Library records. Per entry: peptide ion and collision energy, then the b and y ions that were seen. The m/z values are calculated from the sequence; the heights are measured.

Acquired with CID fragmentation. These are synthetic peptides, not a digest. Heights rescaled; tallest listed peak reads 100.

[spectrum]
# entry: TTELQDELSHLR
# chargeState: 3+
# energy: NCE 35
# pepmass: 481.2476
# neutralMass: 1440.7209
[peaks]
picco 175.119: 5 = y1; picco 203.103: 8 = b2; picco 213.135: 1 = y3(2+); picco 256.651: 1 = y4(2+); picco 288.203: 1 = y2; picco 313.193: 1 = y5(2+)
picco 332.145: 1 = b3; picco 377.714: 3 = y6(2+); picco 425.262: 2 = y3; picco 435.227: 4 = y7(2+); picco 445.229: 1 = b4; picco 499.257: 4 = y8(2+)
picco 512.294: 3 = y4; picco 555.799: 14 = y9(2+); picco 573.288: 1 = b5; picco 577.770: 1 = b10(2+); picco 620.320: 100 = y10(2+); picco 625.378: 1 = y5
picco 634.312: 1 = b11(2+); picco 670.844: 11 = y11(2+); picco 688.315: 1 = b6; picco 754.421: 1 = y6; picco 817.357: 1 = b7; picco 869.448: 1 = y7
picco 930.441: 1 = b8; picco 997.506: 1 = y8; picco 1110.590: 1 = y9

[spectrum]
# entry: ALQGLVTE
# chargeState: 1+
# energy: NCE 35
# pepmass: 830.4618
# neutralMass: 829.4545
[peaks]
picco 249.108: 1 = y2; picco 313.187: 4 = b3; picco 348.177: 1 = y3; picco 370.208: 4 = b4; picco 461.261: 1 = y4; picco 483.293: 35 = b5
picco 518.282: 5 = y5; picco 582.361: 100 = b6; picco 646.341: 16 = y6; picco 683.409: 42 = b7; picco 759.425: 1 = y7

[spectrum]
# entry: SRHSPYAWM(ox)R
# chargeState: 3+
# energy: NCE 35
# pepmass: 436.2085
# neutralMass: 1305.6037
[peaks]
picco 175.119: 8 = y1; picco 191.103: 3 = b3(2+); picco 234.619: 14 = b4(2+); picco 244.140: 9 = b2; picco 254.620: 7 = y3(2+); picco 283.146: 11 = b5(2+)
picco 290.139: 10 = y4(2+); picco 322.154: 14 = y2; picco 364.677: 62 = b6(2+); picco 371.671: 6 = y5(2+); picco 381.199: 18 = b3; picco 400.196: 65 = b7(2+)
picco 420.197: 100 = y6(2+); picco 463.713: 15 = y7(2+); picco 468.231: 53 = b4; picco 493.236: 8 = b8(2+); picco 508.234: 54 = y3; picco 532.243: 20 = y8(2+)
picco 565.284: 2 = b5; picco 566.753: 5 = b9(2+); picco 579.271: 82 = y4; picco 610.293: 2 = y9(2+); picco 728.347: 7 = b6; picco 742.334: 17 = y5
picco 799.385: 5 = b7; picco 839.387: 9 = y6; picco 926.419: 1 = y7; picco 985.464: 1 = b8

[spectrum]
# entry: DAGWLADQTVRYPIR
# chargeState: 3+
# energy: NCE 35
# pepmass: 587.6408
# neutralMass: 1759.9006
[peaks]
picco 175.119: 10 = y1; picco 187.071: 5 = b2; picco 193.132: 1 = y3(2+); picco 244.093: 5 = b3; picco 288.203: 8 = y2; picco 352.714: 3 = y5(2+)
picco 385.256: 9 = y3; picco 402.248: 19 = y6(2+); picco 430.172: 24 = b4; picco 452.772: 23 = y7(2+); picco 543.256: 32 = b5; picco 548.319: 12 = y4
picco 574.315: 34 = y9(2+); picco 607.302: 5 = b11(2+); picco 609.833: 85 = y10(2+); picco 614.293: 9 = b6; picco 666.375: 76 = y11(2+); picco 688.833: 6 = b12(2+)
picco 704.420: 1 = y5; picco 729.320: 6 = b7; picco 737.360: 5 = b13(2+); picco 759.415: 26 = y12(2+); picco 787.926: 100 = y13(2+); picco 793.902: 7 = b14(2+)
picco 803.489: 5 = y6; picco 823.444: 5 = y14(2+); picco 857.379: 8 = b8; picco 904.536: 5 = y7; picco 958.427: 2 = b9; picco 1032.595: 1 = y8
picco 1057.495: 1 = b10; picco 1147.622: 1 = y9; picco 1213.596: 1 = b11; picco 1331.743: 1 = y11; picco 1376.659: 1 = b12

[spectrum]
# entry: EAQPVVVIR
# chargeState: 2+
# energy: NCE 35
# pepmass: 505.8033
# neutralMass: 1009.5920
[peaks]
picco 175.119: 13 = y1; picco 201.087: 2 = b2; picco 288.203: 26 = y2; picco 293.208: 1 = y5(2+); picco 329.146: 17 = b3; picco 341.734: 31 = y6(2+)
picco 387.271: 98 = y3; picco 405.763: 19 = y7(2+); picco 441.282: 1 = y8(2+); picco 486.340: 33 = y4; picco 525.267: 3 = b5; picco 585.408: 4 = y5
picco 624.335: 5 = b6; picco 682.461: 100 = y6; picco 723.404: 4 = b7; picco 810.520: 3 = y7; picco 836.488: 4 = b8; picco 881.557: 1 = y8